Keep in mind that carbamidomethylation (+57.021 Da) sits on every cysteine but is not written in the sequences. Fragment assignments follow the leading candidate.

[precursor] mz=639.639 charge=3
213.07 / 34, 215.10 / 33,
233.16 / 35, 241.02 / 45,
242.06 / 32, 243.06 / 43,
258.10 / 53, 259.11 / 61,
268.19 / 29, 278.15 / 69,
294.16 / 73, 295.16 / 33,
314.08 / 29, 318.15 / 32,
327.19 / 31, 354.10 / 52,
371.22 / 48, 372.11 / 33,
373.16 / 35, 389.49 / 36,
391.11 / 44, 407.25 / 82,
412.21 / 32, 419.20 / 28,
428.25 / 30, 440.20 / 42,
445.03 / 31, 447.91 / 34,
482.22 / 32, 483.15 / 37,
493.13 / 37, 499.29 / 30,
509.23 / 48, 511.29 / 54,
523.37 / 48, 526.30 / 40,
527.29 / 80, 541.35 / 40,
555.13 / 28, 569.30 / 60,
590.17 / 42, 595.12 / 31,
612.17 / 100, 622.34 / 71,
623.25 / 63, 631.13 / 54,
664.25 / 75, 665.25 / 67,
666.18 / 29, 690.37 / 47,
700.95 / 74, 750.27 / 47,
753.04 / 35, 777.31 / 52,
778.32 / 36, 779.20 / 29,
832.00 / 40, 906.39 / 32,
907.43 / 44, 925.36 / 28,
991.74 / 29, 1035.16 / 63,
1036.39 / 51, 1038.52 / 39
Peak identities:
| m/z | ion |
|---|---|
| 407.25 | y3+ |
| 664.25 | y5+ or y10++ |
| 294.16 | y2+ |
| 777.31 | y6+ |
| 750.27 | y12++ |
| 590.17 | b6+ |
| 906.39 | y7+ |
| 318.15 | b3+ |
| 268.19 | y4++ |
| 419.20 | b4+ |
Likeliest peptide: GIM[Oxidation]TGNYEEEIEQLFK
Conf.: 99%
Formula: C84H129N19O30S
Share of listed intensity explained: 17%
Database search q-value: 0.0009
Source protein: Methylthioribose-1-phosphate isomerase (mtnA, O31662)
Residues: 333-348
Neutral mass: 1915.895 Da

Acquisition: Organism of origin: Bacillus subtilis subsp. subtilis NCIB 3610 = ATCC 6051 = DSM 10. Recorded for this sample: strain: NCIB 3610; material: pellicle biofilm cells; time: 32 h. Enzyme used for proteolysis: trypsin. Which fragmentation method? HCD. Fragments were measured at unit resolution, so match them within 0.5 m/z.